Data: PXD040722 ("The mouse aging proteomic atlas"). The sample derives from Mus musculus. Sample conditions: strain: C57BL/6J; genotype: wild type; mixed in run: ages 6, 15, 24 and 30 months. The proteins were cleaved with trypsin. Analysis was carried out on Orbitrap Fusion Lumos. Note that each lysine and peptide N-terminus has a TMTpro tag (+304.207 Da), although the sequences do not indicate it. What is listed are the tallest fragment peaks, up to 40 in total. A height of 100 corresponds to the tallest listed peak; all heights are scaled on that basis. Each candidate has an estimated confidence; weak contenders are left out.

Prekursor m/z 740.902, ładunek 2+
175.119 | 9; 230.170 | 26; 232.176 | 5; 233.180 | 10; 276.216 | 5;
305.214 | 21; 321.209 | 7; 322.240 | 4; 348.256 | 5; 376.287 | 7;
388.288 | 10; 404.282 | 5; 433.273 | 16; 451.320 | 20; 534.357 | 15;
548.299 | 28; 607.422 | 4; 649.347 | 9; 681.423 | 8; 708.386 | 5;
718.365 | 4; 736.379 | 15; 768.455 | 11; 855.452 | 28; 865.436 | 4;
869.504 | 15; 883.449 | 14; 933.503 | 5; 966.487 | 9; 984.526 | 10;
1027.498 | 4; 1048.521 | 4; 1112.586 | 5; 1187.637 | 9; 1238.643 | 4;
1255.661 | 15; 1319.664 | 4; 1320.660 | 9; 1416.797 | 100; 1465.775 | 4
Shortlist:
* QDTSFM(+15.99)K: confident, 99%
Molecular formula: C52[13C]14H107N11[15N]4O20S
Calculated monoisotopic mass: 1479.7889 Da
Bond coverage: 6 of 6
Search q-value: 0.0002
Source protein: Protein EFR3 homolog A (Efr3a, Q8BG67)
Residues: 516-522
Taxon: Mus musculus
Precursor neutral mass: 1479.789 Da
Labelled peaks:
  305.214 intact tag
  433.273 b1
  451.320 y1
  534.357 y2-CH4SO
  548.299 b2
  649.347 b3
  681.423 y3-CH4SO
  708.386 a4
  718.365 b4-H2O
  736.379 b4
  768.455 y4-CH4SO
  855.452 a5
  865.436 b5-H2O
  869.504 y5-CH4SO
  883.449 b5
  933.503 y5
  966.487 b6-CH4SO
  984.526 y6-CH4SO
  1048.521 y6